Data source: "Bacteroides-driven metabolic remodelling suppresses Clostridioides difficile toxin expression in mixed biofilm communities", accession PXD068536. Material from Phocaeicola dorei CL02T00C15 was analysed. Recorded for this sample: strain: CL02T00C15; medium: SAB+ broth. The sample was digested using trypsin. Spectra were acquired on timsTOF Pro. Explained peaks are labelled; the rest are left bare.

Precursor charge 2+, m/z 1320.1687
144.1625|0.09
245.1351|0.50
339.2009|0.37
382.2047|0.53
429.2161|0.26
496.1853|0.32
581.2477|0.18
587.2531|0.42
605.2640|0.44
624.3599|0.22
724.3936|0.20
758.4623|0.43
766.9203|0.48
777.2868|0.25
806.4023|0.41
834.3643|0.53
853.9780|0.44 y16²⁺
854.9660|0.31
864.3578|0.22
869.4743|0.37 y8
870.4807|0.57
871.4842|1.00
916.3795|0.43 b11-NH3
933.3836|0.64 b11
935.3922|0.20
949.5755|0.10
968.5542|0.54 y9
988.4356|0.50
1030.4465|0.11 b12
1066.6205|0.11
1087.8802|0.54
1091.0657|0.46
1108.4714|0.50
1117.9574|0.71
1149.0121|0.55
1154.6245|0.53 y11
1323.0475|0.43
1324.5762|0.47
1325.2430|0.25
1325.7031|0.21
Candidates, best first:
1. EASTGASGNSAPENVLVSVPQLDTAPK (60%)
2. something else (40%)
Neutral mass: 2638.323 Da